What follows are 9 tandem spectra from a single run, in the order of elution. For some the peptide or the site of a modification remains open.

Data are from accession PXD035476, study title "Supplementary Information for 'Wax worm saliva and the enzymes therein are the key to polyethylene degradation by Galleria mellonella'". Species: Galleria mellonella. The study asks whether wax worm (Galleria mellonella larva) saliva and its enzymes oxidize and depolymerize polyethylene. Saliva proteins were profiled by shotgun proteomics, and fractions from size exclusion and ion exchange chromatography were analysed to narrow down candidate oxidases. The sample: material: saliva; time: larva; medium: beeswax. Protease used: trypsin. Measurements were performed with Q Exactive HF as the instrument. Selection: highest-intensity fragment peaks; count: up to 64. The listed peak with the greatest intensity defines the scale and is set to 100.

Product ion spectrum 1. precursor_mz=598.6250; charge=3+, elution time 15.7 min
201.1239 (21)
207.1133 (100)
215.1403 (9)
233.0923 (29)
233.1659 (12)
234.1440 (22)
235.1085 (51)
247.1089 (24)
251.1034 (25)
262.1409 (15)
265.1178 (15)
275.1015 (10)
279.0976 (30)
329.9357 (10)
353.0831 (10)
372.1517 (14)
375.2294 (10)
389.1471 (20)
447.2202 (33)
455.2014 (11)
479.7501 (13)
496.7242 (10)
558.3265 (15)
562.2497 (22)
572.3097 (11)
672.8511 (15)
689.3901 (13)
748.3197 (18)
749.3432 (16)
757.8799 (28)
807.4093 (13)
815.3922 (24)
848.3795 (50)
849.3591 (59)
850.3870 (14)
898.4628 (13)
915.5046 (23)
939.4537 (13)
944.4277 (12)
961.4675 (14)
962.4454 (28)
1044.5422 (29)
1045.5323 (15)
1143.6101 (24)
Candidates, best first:
1. YDGNEAVENSRPNLSK with an M+1 precursor (probable, 90%)
Peak annotations: y2 +SK (234.1440); y5 +PNL (558.3265); y8 +NSR (915.5046); y9 +E (1044.5422); y10 +V (1143.6101); y10 2+ (572.3097); y14 2+ (757.8799); y15 2+ +D (815.3922); b2 +YD (279.0976); a2 (251.1034); GNEA internal (372.1517)

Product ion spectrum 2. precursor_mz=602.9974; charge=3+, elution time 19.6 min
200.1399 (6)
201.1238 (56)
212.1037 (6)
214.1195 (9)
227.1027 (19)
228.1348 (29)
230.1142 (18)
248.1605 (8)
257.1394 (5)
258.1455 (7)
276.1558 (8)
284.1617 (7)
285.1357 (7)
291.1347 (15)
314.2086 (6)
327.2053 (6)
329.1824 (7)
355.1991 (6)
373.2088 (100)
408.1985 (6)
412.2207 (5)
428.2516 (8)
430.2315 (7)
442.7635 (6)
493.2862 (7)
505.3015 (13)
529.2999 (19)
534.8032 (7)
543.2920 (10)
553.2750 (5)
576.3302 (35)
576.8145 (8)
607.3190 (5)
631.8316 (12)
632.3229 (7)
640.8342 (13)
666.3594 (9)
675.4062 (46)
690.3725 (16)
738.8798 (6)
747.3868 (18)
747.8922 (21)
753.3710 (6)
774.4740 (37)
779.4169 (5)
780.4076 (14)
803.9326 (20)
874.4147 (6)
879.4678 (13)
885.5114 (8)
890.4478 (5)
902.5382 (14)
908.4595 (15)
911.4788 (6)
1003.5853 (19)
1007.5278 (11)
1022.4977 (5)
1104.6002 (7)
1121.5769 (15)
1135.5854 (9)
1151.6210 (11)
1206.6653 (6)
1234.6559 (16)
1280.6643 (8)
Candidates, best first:
1. SILNVESK[Carbamidomethyl]VNHGVPEK (favoured, 70%)
Peak annotations: y2 +EK (276.1558); y3 +P (373.2088); y5 +GV (529.2999); y6 +H (666.3594); y7 +N (780.4076); y8 +V (879.4678); y10 +SK[Carbamidomethyl] (1151.6210); y11 +E (1280.6643); y11 2+ (640.8342); y12 2+ +V (690.3725); y13 2+ +N (747.3868); y14 2+ +L (803.9326); b2 +SI (201.1238); b3 +L (314.2086); b4 +N (428.2516); y2-H2O (258.1455); y3-H2O (355.1991); y11-H2O 2+ (631.8316); y11-NH3 2+ (632.3229); y13-NH3 2+ (738.8798); b8-NH3 (911.4788); LN-CO internal (200.1399); NV internal (214.1195); PE internal (227.1027); LN internal (228.1348); LNV internal (327.2053); VNHG internal (408.1985); y13 2+ iso1 (747.8922)

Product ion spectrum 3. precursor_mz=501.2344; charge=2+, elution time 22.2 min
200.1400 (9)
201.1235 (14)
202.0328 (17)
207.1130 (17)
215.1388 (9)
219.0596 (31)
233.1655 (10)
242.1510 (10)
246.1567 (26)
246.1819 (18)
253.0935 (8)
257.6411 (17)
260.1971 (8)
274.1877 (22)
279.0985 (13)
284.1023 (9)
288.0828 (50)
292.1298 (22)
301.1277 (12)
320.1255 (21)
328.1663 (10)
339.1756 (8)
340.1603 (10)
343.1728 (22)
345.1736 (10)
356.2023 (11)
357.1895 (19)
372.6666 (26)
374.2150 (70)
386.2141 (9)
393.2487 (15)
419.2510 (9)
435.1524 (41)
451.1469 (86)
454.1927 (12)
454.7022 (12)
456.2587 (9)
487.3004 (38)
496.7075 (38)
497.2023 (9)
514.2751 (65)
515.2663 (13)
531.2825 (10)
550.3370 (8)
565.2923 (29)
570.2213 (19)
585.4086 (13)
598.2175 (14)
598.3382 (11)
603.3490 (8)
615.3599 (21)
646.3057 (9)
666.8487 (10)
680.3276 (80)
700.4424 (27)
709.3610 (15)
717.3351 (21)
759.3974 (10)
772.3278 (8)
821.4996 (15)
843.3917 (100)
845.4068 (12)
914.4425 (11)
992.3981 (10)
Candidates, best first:
1. SAYDD[Carbamidomethyl]FVK (favoured, 70%)
2. SAYD[Carbamidomethyl]DFVK (outside chance, 5%)
Peak annotations, taking the likeliest candidate: y2 +VK (246.1819); y3 +F (393.2487); y4 +D[Carbamidomethyl] (565.2923); y5 +D (680.3276); y6 +Y (843.3917); y7 +A (914.4425)

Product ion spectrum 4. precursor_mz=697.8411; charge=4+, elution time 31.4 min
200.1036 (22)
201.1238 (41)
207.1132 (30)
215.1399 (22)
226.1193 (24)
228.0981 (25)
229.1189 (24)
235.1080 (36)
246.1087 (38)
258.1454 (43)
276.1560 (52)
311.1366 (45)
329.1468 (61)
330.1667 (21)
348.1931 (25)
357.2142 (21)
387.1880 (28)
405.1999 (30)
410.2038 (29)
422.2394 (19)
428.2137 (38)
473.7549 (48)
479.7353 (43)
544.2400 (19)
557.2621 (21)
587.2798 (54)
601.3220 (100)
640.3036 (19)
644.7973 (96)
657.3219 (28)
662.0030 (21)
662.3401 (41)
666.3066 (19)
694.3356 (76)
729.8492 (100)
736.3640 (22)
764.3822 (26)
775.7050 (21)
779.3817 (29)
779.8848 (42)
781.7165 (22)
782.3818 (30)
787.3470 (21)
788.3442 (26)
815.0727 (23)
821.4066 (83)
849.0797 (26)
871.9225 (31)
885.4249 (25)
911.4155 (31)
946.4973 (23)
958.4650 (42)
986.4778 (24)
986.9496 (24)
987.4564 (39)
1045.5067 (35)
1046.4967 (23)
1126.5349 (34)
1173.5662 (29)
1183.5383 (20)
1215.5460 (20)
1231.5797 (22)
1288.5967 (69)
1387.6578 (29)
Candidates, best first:
1. SGTTVELKDN[Deamidated]GQVAVN[Deamidated]GASHGYPVEEK (probable, 95%)
Peak annotations: y2 +EK (276.1560); y3 +E (405.1999); y5 +PV (601.3220); y6 +Y (764.3822); y7 +G (821.4066); y8 +H (958.4650); y8 2+ (479.7353); y9 +S (1045.5067); y11 +GA (1173.5662); y11 2+ (587.2798); y12 +N[Deamidated] (1288.5967); y12 2+ (644.7973); y13 +V (1387.6578); y13 2+ (694.3356); y14 2+ +A (729.8492); y15 2+ +V (779.3817); y17 2+ +GQ (871.9225); y19 2+ +DN[Deamidated] (986.9496); y22 3+ +ELK (781.7165); b3 +SGT (246.1087); b10 (1046.4967); b12 +GQ (1231.5797); y2-H2O (258.1454); y3-H2O (387.1880); b3-H2O (228.0981); b4-H2O (329.1468); b5-H2O (428.2137); b6-H2O (557.2621); b13-NH3 2+ (657.3219); TV internal (201.1238); VE internal (229.1189); TVE internal (330.1667); LKD internal (357.2142); y15 2+ iso1 (779.8848); y19 2+ iso1 (987.4564)

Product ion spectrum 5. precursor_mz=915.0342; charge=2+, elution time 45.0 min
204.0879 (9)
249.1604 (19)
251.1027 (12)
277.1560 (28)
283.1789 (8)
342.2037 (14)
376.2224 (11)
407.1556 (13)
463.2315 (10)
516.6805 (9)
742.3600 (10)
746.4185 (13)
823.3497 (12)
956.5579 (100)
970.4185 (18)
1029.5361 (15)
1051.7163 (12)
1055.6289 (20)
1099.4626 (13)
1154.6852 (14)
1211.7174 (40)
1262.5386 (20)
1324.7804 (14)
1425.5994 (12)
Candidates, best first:
1. YLVELGVVPIPK[Carbamidomethyl]STTR (favoured, 70%)
Peak annotations: y6 (746.4185); y8 +PI (956.5579); y9 +V (1055.6289); y10 +V (1154.6852); y11 +G (1211.7174); y12 +L (1324.7804); b2 +YL (277.1560); b3 +V (376.2224); a2 (249.1604); PK[Carbamidomethyl] internal (283.1789); LVE internal (342.2037)

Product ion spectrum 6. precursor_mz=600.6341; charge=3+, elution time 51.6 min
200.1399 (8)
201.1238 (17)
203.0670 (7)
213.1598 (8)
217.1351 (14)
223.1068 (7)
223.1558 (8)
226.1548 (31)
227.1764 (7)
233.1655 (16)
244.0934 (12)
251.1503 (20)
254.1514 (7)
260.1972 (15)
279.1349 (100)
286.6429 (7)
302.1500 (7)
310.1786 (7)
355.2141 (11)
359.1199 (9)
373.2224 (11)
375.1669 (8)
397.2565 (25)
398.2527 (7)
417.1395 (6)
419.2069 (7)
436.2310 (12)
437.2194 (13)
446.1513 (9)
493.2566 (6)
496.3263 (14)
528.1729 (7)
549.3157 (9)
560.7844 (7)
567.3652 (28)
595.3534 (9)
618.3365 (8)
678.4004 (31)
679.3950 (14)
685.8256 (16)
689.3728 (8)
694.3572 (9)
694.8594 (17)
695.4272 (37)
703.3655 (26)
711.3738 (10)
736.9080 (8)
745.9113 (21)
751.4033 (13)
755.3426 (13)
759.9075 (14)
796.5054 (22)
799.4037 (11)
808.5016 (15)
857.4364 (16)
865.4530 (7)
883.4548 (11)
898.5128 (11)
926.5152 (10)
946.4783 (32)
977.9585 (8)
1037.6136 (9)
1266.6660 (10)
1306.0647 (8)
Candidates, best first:
1. MSDQDWDLIQAVHLK with an M+1 precursor (probable, 90%)
Peak annotations: y2 +LK (260.1972); y3 +H (397.2565); y4 +V (496.3263); y5 +A (567.3652); y6 +Q (695.4272); y7 +I (808.5016); y6-NH3 (678.4004)

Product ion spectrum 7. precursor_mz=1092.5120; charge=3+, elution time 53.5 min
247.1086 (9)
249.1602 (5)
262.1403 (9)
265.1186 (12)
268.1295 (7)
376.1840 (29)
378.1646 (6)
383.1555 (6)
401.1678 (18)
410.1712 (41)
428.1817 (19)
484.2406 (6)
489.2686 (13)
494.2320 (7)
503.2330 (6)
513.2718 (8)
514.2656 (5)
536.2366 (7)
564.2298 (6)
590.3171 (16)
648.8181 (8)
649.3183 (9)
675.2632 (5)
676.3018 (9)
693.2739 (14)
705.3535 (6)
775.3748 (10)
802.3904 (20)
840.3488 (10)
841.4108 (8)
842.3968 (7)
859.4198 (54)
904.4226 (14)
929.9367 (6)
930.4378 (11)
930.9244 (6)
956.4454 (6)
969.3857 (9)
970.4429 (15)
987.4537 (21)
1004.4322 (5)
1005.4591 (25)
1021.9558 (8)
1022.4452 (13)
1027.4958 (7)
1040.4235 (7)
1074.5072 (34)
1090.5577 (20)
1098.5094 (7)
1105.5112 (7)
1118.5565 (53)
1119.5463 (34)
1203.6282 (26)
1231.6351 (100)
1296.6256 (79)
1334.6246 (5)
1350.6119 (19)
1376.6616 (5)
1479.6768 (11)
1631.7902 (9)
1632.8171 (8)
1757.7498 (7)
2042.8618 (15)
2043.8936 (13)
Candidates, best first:
1. FDRQEVETILPSTDYEFESQGPDTINDK with an M+2 precursor (secure, 99%)
Peak annotations: y2 +DK (262.1403); y3 +N (376.1840); y4 +I (489.2686); y5 +T (590.3171); y6 +D (705.3535); y7 +P (802.3904); y8 +G (859.4198); y9 2+ +Q (494.2320); y10 +S (1074.5072); y12 +FE (1350.6119); y13 +E (1479.6768); y15 +DY (1757.7498); y18 +PST (2042.8618); y18 2+ (1021.9558); b5 (676.3018); b6 +V (775.3748); b7 +E (904.4226); b8 +T (1005.4591); b8 2+ (503.2330); b9 +I (1118.5565); b10 +L (1231.6351); b14 (1631.7902); y8-H2O (841.4108); y8-NH3 (842.3968); y9-NH3 (970.4429); b8-H2O (987.4537); a9 (1090.5577); PSTD internal (401.1678); PSTDY internal (564.2298); PSTDYE internal (693.2739)

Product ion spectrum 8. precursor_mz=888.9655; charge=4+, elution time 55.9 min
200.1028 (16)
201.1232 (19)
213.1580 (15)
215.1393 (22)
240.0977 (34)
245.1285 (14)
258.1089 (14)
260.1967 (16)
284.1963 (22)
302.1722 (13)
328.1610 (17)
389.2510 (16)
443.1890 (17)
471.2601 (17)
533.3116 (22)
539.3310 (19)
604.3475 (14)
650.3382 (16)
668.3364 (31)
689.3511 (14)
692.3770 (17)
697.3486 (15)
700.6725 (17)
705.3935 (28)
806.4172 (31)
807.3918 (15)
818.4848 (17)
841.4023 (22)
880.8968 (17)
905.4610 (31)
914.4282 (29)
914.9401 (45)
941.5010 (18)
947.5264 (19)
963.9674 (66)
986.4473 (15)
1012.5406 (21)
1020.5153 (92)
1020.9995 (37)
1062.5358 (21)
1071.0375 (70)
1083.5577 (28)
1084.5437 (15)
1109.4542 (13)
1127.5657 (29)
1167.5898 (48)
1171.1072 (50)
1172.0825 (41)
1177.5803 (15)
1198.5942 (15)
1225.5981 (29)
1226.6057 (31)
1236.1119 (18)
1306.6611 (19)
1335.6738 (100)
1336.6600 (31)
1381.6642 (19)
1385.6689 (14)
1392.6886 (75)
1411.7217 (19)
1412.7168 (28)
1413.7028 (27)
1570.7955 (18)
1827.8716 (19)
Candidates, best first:
1. LKNNVGSVEAAQSLTLVEQC[Carbamidomethyl]GKYDELTAC[Carbamidomethyl]IIK with an M+1 precursor (probable, 95%)
Peak annotations: y2 +IK (260.1967); y4 +C[Carbamidomethyl]I (533.3116); y5 +A (604.3475); y6 +T (705.3935); y7 +L (818.4848); y8 +E (947.5264); y9 +D (1062.5358); y10 +Y (1225.5981); y15 (1827.8716); y15 2+ (914.4282); y16 2+ +V (963.9674); y17 2+ +L (1020.5153); y18 2+ +T (1071.0375); y19 2+ +L (1127.5657); y20 2+ +S (1171.1072); b9 (941.5010); b9 2+ (471.2601); b10 +A (1012.5406); b11 +A (1083.5577); y11-H2O (1335.6738); y11-NH3 (1336.6600); y12-NH3 2+ (697.3486); y14-NH3 2+ (841.4023); y21-NH3 2+ (1226.6057); y25-NH3 2+ (1411.7217); AQ internal (200.1028); SL internal (201.1232); LV internal (213.1580); LT internal (215.1393); EQ-H2O internal (240.0977); EQ internal (258.1089); SLT internal (302.1722); NNV internal (328.1610)

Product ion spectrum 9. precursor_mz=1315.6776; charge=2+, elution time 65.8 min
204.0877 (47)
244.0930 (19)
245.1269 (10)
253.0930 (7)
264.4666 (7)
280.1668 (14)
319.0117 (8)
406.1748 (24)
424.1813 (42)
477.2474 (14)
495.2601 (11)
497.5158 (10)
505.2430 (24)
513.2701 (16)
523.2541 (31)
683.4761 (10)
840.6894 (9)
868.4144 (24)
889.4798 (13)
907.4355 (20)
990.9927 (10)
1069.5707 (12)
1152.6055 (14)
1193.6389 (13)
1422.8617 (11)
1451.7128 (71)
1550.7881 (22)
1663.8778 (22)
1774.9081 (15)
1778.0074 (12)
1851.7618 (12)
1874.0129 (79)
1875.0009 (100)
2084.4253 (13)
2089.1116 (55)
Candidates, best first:
1. ENPTVSQPLLVGNEGLLSLTNYDR with an M+1 precursor (probable, 90%)
Peak annotations: y7 (868.4144); y13 (1451.7128); y14 +V (1550.7881); y15 +L (1663.8778); y17 +PL (1874.0129); y19 +SQ (2089.1116); y22 2+ +PTV (1193.6389); b2 +EN (244.0930); b4-H2O (424.1813); b5-H2O (523.2541); PTVSQ internal (513.2701); y17 iso1 (1875.0009)